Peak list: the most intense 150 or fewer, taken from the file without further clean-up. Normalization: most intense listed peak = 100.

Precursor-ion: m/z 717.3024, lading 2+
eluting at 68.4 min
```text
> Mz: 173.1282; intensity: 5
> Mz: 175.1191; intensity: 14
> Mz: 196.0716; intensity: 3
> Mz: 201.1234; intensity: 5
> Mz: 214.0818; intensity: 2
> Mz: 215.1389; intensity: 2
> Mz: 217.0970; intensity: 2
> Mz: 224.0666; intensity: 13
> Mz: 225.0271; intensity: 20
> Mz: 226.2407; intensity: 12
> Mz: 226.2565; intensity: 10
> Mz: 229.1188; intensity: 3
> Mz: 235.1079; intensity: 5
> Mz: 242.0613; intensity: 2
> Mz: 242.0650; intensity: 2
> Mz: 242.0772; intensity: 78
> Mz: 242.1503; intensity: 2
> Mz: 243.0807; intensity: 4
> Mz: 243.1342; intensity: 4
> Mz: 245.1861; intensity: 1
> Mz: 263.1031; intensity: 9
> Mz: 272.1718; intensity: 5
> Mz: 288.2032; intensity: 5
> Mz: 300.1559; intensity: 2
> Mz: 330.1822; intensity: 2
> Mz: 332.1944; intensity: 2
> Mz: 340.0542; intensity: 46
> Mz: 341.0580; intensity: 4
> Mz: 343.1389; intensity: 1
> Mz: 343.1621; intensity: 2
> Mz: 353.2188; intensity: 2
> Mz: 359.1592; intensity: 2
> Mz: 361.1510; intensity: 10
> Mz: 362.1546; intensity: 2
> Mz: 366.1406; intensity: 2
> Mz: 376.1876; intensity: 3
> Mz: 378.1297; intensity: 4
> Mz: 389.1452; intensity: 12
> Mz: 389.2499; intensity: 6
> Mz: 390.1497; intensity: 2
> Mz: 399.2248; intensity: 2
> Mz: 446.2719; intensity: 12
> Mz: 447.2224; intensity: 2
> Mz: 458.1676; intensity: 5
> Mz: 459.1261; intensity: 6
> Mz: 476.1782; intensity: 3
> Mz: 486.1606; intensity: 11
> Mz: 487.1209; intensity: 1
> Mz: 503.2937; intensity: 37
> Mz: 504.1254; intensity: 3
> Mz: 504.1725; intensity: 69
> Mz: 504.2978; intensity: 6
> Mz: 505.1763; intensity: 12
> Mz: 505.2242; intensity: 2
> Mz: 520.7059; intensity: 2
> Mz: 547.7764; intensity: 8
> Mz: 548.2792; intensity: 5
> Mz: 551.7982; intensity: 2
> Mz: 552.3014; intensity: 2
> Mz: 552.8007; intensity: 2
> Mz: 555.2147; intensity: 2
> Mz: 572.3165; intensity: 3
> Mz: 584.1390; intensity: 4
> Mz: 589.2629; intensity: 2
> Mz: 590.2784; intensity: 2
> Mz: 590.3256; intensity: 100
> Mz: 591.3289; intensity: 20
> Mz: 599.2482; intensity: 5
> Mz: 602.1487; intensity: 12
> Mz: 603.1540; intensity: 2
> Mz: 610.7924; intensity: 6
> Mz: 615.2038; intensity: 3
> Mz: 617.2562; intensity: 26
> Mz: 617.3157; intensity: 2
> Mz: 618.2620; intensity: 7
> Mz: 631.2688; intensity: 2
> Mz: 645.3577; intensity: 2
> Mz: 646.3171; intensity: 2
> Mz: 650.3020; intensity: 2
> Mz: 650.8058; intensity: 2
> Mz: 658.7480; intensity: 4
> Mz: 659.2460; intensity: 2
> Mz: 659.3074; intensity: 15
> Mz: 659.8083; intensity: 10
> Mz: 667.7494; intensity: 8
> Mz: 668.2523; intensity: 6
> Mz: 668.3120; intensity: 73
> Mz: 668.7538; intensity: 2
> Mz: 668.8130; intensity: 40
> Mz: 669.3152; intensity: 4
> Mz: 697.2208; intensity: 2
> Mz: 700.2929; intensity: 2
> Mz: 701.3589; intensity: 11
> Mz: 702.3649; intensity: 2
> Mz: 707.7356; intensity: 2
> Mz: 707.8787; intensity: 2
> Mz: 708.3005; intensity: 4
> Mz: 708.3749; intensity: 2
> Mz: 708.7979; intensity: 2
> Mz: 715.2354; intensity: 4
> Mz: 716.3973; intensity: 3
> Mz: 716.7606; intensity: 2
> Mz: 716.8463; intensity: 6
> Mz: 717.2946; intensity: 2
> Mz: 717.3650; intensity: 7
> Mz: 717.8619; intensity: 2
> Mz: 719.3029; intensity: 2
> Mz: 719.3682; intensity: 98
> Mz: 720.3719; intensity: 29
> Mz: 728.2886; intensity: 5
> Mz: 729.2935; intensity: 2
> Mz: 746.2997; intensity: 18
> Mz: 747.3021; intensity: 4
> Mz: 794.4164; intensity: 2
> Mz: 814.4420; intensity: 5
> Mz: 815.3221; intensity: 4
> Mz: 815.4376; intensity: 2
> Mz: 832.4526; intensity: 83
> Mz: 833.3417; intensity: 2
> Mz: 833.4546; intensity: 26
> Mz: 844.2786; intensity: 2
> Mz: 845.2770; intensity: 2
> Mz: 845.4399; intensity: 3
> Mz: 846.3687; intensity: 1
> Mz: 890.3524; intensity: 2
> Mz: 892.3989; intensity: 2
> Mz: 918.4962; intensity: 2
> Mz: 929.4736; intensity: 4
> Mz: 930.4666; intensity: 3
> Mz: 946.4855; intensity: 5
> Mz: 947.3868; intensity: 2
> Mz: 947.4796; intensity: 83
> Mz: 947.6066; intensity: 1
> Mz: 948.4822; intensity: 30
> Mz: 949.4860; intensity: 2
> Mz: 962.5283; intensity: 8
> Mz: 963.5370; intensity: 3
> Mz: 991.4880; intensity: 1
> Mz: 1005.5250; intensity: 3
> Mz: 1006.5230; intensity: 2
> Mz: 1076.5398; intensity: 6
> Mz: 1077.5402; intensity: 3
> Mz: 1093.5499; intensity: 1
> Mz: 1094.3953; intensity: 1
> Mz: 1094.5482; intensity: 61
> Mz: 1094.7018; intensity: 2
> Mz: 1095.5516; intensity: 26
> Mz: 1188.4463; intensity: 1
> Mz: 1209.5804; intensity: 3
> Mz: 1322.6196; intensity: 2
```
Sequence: S(+79.97)GDFDLESGGTIR
Match confidence: confident, 99%
Competing matches: none
Monoisotopic mass: 1432.5872 Da; Mass error: +2.2 ppm; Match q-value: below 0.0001; From protein: Transmembrane protein (At1g21370, F4HXZ8); Position in protein: 18-30; Taxon: Arabidopsis thaliana; Order not fixed by the main ion series: S1-G2
Assignments: y1 175.1191, int. DL-28 201.1234, int. TI 215.1389, b2 225.0271, int. DL 229.1188, int. DF-28 235.1079, b3-98 242.0772, b3-98+i 243.0807, int. LE 243.1342, int. DF 263.1031, y2 288.2032, b3 340.0542, b3+i 341.0580, int. FDL 376.1876, int. DFD 378.1297, b4-98 389.1452, y3 389.2499, b4-98+i 390.1497, y4 446.2719, a4 459.1261, b4 487.1209, y5 503.2937, b5-98 504.1725, y5+i 504.2978, b5-98+i 505.1763, y10(2+) 547.7764, y10(2+)+i 548.2792, y6-18 572.3165, b5-18 584.1390, y6 590.3256, y6+i 591.3289, b5 602.1487, b5+i 603.1540, b6-98 617.2562, b6-98+i 618.2620, p-98(2+) 668.3120, p-98(2+)+i 668.8130, p-98(2+)+2i 669.3152, b6-18 697.2208, y7-18 701.3589, y7-18+i 702.3649, p-18(2+) 708.3005, p-18(2+)+i 708.7979, b6 715.2354, y7 719.3682, y7+i 720.3719, b7-98 746.2997, b7-98+i 747.3021, y8-18 814.4420, y8 832.4526, y8+i 833.4546, b7 844.2786, b7+i 845.2770, b9-98 890.3524, y9-18 929.4736, y9 947.4796, y9+i 948.4822, y9+2i 949.4860, y10-18 1076.5398, y10-18+i 1077.5402, y10 1094.5482, y10+i 1095.5516, y11 1209.5804

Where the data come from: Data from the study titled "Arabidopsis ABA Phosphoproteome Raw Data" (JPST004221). Sample: Arabidopsis thaliana. Experimental condition: strain: Col-0; genotype: wild type; material: root; treatment: abscisic acid (ABA); dose: 50 µM; time: 0 min; extract: phosphopeptide enrichment (HAMMOC). Proteolysis was carried out with trypsin. Mass spectrometer: Q Exactive. Fragmentation method: HCD.